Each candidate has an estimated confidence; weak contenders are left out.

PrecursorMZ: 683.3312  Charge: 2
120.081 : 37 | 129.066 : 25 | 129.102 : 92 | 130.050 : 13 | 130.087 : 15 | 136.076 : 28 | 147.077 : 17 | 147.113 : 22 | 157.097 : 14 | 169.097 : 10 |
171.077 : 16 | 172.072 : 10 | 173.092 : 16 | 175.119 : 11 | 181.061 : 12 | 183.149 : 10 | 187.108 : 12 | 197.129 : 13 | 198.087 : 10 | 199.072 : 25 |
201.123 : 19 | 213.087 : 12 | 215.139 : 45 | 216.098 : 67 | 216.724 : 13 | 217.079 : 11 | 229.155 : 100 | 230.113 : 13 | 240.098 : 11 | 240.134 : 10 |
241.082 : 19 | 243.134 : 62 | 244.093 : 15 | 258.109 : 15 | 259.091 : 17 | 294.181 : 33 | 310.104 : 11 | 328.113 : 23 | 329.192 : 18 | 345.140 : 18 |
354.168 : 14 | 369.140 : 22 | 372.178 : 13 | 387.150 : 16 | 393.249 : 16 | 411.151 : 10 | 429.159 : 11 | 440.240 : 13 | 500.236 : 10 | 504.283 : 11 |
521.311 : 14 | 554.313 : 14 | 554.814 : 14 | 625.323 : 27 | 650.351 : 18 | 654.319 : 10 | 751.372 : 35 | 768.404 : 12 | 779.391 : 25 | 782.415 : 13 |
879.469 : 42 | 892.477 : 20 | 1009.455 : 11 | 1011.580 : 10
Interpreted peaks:
147.113 → y1+ +K
294.181 → y2+ +F
393.249 → y3+ +V
521.311 → y4+ +Q
650.351 → y5+ +E
779.391 → y6+ +E
892.477 → y7+ +L
216.098 → b2+ +TN
345.140 → b3+ +E
129.102 → y1-H2O+
130.087 → y1-NH3+
504.283 → y4-NH3+
198.087 → b2-H2O+
199.072 → b2-NH3+
328.113 → b3-NH3+
354.168 → int(EEL-H2O)
369.140 → int(EEQ-H2O)
372.178 → int(EEL)
387.150 → int(EEQ)
500.236 → int(LEEQ)
120.081 → immonium F
Possible identities:
1) TNEELEEQVFK - 99%
PTMs: none
Bond coverage: 9 of 10
Precursor neutral mass: 1364.648 Da
Order not fixed by the main ion series: T1-N2

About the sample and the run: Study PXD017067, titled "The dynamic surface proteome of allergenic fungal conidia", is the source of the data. The sample: organism: Alternaria alternata; material: resting conidia. Protease for the digest: trypsin. The instrument in this experiment was Q Exactive.